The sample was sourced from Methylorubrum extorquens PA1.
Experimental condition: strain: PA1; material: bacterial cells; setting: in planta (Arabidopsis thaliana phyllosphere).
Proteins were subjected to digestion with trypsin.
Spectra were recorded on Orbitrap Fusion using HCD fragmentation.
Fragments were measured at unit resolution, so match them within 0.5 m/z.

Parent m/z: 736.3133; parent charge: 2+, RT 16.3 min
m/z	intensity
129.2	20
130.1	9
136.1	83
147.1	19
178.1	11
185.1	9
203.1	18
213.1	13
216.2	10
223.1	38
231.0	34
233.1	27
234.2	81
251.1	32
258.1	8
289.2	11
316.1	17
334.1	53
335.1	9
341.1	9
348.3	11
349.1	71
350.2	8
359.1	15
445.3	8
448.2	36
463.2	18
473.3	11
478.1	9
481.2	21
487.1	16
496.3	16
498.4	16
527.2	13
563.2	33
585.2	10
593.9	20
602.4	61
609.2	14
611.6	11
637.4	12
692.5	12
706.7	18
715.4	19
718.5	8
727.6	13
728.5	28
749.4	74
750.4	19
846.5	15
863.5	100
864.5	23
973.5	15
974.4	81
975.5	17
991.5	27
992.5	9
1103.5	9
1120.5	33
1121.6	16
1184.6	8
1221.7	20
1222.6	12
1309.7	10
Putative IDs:
  YSTEQNGEDVN[Deamidated]SK, probability 99%
Mass error: +0.7 ppm
Explained intensity: 63%
Bonds covered: 10 of 12
Ions assigned: 863.5 [y_8], 234.2 [y_2], 974.4 [y_9-17], 749.4 [y_7], 349.1 [y_3], 334.1 [b_3-18], 223.1 [a_2], 448.2 [y_4], 1120.5 [y_10], 563.2 [y_5], 251.1 [b_2], 233.1 [b_2-18], 991.5 [y_9], 864.5 [y_8 iso1], 481.2 [b_4], 1221.7 [y_11], 129.2 [y_1-18], 147.1 [y_1], 750.4 [y_7 iso1], 463.2 [b_4-18], 975.5 [y_9-17 iso1], 496.3 [y_9^2], 1121.6 [y_10 iso1], 609.2 [b_5], 727.6 [precursor-18^2], 1222.6 [y_11 iso1], 611.6 [y_11^2], 216.2 [y_2-18], 1103.5 [y_10-17], 992.5 [y_9 iso1], 350.2 [y_3 iso1]